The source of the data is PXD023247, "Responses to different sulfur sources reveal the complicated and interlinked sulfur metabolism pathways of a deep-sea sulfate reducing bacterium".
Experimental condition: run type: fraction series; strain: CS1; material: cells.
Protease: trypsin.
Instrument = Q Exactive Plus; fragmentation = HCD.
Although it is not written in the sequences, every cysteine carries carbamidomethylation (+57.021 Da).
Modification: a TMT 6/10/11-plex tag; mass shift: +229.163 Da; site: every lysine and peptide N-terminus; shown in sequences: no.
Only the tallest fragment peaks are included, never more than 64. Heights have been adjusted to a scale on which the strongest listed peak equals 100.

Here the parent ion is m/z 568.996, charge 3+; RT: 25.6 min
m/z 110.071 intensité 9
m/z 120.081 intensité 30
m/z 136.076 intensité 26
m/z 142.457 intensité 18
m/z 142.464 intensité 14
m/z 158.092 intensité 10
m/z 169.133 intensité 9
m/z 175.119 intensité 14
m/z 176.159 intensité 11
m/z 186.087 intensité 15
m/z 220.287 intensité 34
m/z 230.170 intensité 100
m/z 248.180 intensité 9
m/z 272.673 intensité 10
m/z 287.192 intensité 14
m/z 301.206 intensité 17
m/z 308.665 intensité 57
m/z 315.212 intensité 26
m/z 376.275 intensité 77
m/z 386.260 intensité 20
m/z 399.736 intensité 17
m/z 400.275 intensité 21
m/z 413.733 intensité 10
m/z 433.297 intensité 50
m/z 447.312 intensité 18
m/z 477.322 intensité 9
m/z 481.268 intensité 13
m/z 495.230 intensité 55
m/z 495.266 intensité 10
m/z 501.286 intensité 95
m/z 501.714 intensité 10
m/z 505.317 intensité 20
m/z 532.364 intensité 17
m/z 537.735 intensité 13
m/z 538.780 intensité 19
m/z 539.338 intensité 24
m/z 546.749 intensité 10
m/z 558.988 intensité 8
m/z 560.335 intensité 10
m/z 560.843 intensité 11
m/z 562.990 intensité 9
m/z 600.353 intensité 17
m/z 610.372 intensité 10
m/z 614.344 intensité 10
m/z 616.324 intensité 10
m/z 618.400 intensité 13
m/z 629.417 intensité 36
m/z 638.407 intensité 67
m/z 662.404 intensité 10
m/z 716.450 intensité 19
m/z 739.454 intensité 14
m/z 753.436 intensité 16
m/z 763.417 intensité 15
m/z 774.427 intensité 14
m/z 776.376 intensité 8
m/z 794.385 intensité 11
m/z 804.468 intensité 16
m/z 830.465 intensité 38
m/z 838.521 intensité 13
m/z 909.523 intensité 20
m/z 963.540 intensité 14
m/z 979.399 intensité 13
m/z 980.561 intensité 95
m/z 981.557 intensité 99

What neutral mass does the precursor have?
(m/z − 1.00728) × 3 = 1703.966 Da.

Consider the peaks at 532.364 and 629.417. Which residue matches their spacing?
Gap of 97.053 observed, consistent with residue mass 97.053 for proline (P).

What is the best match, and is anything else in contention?
DRDPIYSPVGK
Confidence: 0.99

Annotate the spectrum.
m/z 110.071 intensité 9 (none)
m/z 120.081 intensité 30 (none)
m/z 136.076 intensité 26 (immonium Y)
m/z 142.457 intensité 18 (none)
m/z 142.464 intensité 14 (none)
m/z 158.092 intensité 10 (none)
m/z 169.133 intensité 9 (none)
m/z 175.119 intensité 14 (none)
m/z 176.159 intensité 11 (none)
m/z 186.087 intensité 15 (none)
m/z 220.287 intensité 34 (none)
m/z 230.170 intensité 100 (cleaved tag)
m/z 248.180 intensité 9 (none)
m/z 272.673 intensité 10 (none)
m/z 287.192 intensité 14 (none)
m/z 301.206 intensité 17 (none)
m/z 308.665 intensité 57 (b3++)
m/z 315.212 intensité 26 (y4++)
m/z 376.275 intensité 77 (y1)
m/z 386.260 intensité 20 (none)
m/z 399.736 intensité 17 (none)
m/z 400.275 intensité 21 (none)
m/z 413.733 intensité 10 (b5++)
m/z 433.297 intensité 50 (y2)
m/z 447.312 intensité 18 (none)
m/z 477.322 intensité 9 (none)
m/z 481.268 intensité 13 (none)
m/z 495.230 intensité 55 (none)
m/z 495.266 intensité 10 (b6++)
m/z 501.286 intensité 95 (none)
m/z 501.714 intensité 10 (none)
m/z 505.317 intensité 20 (none)
m/z 532.364 intensité 17 (y3)
m/z 537.735 intensité 13 (none)
m/z 538.780 intensité 19 (b7++)
m/z 539.338 intensité 24 (none)
m/z 546.749 intensité 10 (none)
m/z 558.988 intensité 8 (none)
m/z 560.335 intensité 10 (none)
m/z 560.843 intensité 11 (none)
m/z 562.990 intensité 9 (precursor-H2O+++)
m/z 600.353 intensité 17 (none)
m/z 610.372 intensité 10 (none)
m/z 614.344 intensité 10 (none)
m/z 616.324 intensité 10 (b3)
m/z 618.400 intensité 13 (none)
m/z 629.417 intensité 36 (y4)
m/z 638.407 intensité 67 (none)
m/z 662.404 intensité 10 (none)
m/z 716.450 intensité 19 (y5)
m/z 739.454 intensité 14 (none)
m/z 753.436 intensité 16 (none)
m/z 763.417 intensité 15 (none)
m/z 774.427 intensité 14 (none)
m/z 776.376 intensité 8 (none)
m/z 794.385 intensité 11 (none)
m/z 804.468 intensité 16 (none)
m/z 830.465 intensité 38 (none)
m/z 838.521 intensité 13 (none)
m/z 909.523 intensité 20 (none)
m/z 963.540 intensité 14 (none)
m/z 979.399 intensité 13 (none)
m/z 980.561 intensité 95 (none)
m/z 981.557 intensité 99 (none)

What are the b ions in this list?
b3, b5, b6 and b7.

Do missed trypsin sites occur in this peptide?
Missed cleavage count: 1; located after R2.